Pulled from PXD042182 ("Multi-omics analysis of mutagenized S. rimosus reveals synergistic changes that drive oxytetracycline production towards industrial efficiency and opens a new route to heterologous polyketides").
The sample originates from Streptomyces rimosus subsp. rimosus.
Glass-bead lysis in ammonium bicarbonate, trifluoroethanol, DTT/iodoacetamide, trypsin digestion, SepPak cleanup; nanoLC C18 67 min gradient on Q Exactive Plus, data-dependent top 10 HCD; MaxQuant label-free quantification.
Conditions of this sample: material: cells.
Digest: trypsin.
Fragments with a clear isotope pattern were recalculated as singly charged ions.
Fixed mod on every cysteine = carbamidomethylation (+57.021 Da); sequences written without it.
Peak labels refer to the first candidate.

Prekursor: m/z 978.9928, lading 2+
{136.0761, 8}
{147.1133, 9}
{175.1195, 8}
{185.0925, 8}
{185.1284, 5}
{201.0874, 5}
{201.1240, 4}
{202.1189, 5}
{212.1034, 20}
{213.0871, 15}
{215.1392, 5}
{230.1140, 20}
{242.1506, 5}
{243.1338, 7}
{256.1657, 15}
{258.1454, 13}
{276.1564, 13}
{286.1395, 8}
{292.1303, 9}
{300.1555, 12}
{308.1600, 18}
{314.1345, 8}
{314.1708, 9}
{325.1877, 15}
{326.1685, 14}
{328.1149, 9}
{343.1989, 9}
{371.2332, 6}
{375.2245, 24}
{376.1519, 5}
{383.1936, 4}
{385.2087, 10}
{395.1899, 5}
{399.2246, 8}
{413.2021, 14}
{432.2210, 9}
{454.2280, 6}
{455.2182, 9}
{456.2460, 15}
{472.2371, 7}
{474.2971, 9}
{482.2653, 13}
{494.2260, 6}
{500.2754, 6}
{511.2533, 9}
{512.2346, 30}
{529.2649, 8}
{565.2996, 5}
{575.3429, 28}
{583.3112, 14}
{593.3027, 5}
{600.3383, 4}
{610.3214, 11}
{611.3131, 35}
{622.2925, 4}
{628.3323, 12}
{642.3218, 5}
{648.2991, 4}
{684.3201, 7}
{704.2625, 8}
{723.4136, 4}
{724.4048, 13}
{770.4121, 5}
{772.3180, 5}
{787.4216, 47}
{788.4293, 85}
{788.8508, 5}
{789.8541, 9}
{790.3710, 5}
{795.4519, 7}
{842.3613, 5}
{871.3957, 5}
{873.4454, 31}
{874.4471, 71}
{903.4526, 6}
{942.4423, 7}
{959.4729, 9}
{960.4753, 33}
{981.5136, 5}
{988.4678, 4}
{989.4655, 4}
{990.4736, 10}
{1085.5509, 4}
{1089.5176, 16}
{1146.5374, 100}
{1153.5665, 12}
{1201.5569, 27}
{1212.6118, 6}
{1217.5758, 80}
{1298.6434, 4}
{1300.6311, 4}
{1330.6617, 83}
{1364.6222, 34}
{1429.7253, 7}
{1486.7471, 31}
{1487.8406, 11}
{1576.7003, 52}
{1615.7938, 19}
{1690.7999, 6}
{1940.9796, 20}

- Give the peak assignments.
  147.11 y1, 276.16 y2, 375.22 y3, 474.30 y4, 575.34 y5, 787.42 y7, 959.47 y9, 230.11 b2, 343.20 b3, 472.24 b4, 529.26 b5, 628.33 b6, 258.15 y2-H2O, 942.44 y9-NH3, 212.10 b2-H2O, 213.09 b2-NH3, 325.19 b3-H2O, 326.17 b3-NH3, 454.23 b4-H2O, 455.22 b4-NH3, 511.25 b5-H2O, 512.23 b5-NH3, 610.32 b6-H2O, 723.41 b7-H2O, 202.12 a2, 600.34 a6, 242.15 int(LAG), 286.14 int(EGV), 300.16 int(IEG), 314.13 int(PDT), 328.11 int(DPD), 399.22 int(IEGV), 413.20 int(PDTV)

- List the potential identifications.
  QTIEGVLAGEGDPDTVVEK
How sure: very high, 99%

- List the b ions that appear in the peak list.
  b2, b3, b4, b5 and b6.

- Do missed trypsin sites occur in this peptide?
  There are none.

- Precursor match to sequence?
  Calculated m/z 978.9917 implies an error of +1.2 ppm.